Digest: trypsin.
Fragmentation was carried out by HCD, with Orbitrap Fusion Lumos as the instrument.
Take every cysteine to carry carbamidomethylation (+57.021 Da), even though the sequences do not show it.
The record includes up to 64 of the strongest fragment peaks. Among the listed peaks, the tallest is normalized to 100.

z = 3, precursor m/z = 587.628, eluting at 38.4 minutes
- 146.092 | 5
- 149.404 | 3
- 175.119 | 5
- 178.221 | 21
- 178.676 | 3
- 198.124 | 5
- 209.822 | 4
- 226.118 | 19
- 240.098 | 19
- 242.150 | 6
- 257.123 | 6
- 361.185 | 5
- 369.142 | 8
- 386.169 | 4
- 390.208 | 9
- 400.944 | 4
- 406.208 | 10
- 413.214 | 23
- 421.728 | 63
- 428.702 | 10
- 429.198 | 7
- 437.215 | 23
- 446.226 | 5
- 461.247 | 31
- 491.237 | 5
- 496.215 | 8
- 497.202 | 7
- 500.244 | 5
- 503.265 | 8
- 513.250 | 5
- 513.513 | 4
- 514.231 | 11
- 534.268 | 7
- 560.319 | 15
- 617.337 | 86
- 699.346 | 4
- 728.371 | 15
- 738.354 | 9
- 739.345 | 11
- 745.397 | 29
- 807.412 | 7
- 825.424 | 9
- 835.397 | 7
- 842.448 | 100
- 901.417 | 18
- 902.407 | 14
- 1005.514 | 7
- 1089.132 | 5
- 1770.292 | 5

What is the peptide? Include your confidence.
1. QQEQK(gg)YPQGVASQR [99%]

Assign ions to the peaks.
175.119 = y1, 198.124 = internal PQ-CO, 226.118 = internal PQ, 240.098 = b2-NH3, 257.123 = b2, 369.142 = b3-NH3, 386.169 = b3, 390.208 = y3, 406.208 = internal K(gg)Y, 413.214 = y8-NH3²⁺, 421.728 = y8²⁺, 461.247 = y4, 496.215 = b4-H2O, 497.202 = b4-NH3, 500.244 = internal EQK(gg), 503.265 = y9²⁺, 514.231 = b4, 534.268 = internal QK(gg)Y, 560.319 = y5, 617.337 = y6, 728.371 = y7-NH3, 738.354 = b5-H2O, 739.345 = b5-NH3, 745.397 = y7, 825.424 = y8-NH3, 842.448 = y8, 901.417 = b6-H2O, 902.407 = b6-NH3, 1005.514 = y9

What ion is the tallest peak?
The ion y8 accounts for m/z 842.448: the last 8 residues (PQGVASQR), charge 1+.

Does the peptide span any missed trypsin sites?
No, none.